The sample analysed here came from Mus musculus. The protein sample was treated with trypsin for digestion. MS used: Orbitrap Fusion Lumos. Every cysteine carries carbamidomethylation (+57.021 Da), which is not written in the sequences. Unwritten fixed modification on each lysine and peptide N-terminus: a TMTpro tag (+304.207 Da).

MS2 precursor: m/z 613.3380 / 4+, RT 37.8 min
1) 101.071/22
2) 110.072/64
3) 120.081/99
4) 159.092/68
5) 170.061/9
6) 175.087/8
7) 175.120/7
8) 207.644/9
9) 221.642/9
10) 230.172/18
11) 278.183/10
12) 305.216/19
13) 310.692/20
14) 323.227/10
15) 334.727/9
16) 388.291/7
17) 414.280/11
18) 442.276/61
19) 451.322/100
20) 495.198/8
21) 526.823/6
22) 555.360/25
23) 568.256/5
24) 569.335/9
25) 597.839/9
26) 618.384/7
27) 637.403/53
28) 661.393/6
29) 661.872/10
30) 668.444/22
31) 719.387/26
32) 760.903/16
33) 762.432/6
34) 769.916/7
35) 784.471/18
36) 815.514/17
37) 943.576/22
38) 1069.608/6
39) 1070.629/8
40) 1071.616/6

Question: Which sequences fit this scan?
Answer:
  HILFQHGGQDTQFWK: confident

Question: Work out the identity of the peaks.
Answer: 101.071 is imm Q; 110.072 is imm H; 120.081 is imm F; 159.092 is imm W; 221.642 is b(1)^2+; 278.183 is b(2)^2+; 305.216 is cleaved tag; 310.692 is y(2)-17^2+; 334.727 is b(3)^2+; 414.280 is a(1); 442.276 is b(1); 451.322 is y(1); 555.360 is b(2); 569.335 is b(7)^2+; 597.839 is b(8)^2+; 637.403 is y(2); 661.872 is b(9)^2+; 668.444 is b(3); 719.387 is b(10)^2+; 760.903 is b(11)-18^2+; 769.916 is b(11)^2+; 784.471 is y(3); 815.514 is b(4); 943.576 is b(5)

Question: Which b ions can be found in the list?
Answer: b1, b2, b3, b4, b5, b7, b8, b9, b10 and b11.